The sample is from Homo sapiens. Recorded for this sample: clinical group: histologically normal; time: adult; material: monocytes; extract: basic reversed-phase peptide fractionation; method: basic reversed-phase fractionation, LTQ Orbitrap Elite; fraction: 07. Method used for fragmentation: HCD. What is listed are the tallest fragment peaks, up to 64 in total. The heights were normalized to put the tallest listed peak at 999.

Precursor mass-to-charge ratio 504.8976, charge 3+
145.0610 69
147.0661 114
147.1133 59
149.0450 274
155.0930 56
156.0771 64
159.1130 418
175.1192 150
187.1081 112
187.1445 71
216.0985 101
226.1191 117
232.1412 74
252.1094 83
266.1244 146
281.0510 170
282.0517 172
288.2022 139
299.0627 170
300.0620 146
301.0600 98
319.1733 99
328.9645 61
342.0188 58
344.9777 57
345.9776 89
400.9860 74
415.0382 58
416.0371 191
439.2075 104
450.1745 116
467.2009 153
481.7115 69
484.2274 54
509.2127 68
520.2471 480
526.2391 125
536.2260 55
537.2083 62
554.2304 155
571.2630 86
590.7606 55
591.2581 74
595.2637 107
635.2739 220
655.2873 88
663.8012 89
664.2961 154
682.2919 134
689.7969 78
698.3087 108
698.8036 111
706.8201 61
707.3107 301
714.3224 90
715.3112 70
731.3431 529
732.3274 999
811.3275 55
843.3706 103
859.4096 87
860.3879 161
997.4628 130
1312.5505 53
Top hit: VSGASNHQPN(+0.98)SNSGR, 95%
Chemical formula: C58H93N23O25
Matched intensity: 48%
Backbone bonds with an ion: 9 of 14
Source protein: Isoleucine--tRNA ligase, mitochondrial (IARS2, Q9NSE4)
Residues whose order the peaks leave open: G3-H7, S11-N12
Peaks accounted for:
- 175.1192: y1
- 232.1412: y2
- 319.1733: y3
- 520.2471: y5
- 635.2739: y6
- 732.3274: y7
- 860.3879: y8
- 663.8012: y13(2+)
- 707.3107: y14(2+)
- 187.1081: b2
- 714.3224: y7-H2O
- 590.7606: y11-H2O(2+)
- 655.2873: y13-NH3(2+)
- 698.3087: y14-H2O(2+)
- 698.8036: y14-NH3(2+)
- 226.1191: b3-H2O
- 159.1130: a2
- 145.0610: SG internal
- 216.0985: SGA internal
- 252.1094: NH internal
- 266.1244: HQ internal
- 467.2009: SNHQ internal
- 591.2581: y11-H2O(2+) iso1